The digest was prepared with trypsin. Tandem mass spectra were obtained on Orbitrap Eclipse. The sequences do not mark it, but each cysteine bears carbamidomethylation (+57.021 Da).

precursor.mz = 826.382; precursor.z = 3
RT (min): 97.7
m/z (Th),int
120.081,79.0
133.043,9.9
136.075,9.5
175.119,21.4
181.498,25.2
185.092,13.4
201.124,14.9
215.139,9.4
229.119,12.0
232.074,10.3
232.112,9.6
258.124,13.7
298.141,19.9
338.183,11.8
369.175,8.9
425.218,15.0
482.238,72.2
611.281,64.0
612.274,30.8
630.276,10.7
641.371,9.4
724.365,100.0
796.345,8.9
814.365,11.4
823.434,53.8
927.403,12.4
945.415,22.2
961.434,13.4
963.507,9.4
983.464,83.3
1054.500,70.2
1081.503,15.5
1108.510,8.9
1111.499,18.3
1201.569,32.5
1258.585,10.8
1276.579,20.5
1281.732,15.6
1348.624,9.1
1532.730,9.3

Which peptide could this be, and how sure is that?
- EVSPPSSSSSPSFFACVLEGSYR - 0.99

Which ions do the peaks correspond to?
y1+ +R at 175.12 | y2+ +Y at 338.18 | y3+ +S at 425.22 | y4+ +G at 482.24 | y5+ +E at 611.28 | y6+ +L at 724.37 | y7+ +V at 823.43 | y8+ +C at 983.46 | y9+ +A at 1054.50 | y10+ +F at 1201.57 | y11+ +F at 1348.62 | y13+ +PS at 1532.73 | y20++ at 1081.50 | b2+ +EV at 229.12 | b10+ at 945.42 | b13+ +PSF at 1276.58 | b3-H2O+ at 298.14 | b10-H2O+ at 927.40 | b12-H2O+ at 1111.50 | a2+ at 201.12 | int. SP at 185.09 | int. AC at 232.07 | int. SPPS at 369.18 | imm(F) at 120.08 | imm(C(cam)) at 133.04 | imm(Y) at 136.08

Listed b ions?
b2, b10 and b13.

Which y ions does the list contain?
y1, y2, y3, y4, y5, y6, y7, y8, y9, y10, y11, y13 and y20.

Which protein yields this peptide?
WD domain, G-beta repeat-containing protein (TGME49_315140, A0A125YYT5), residues 919 to 941.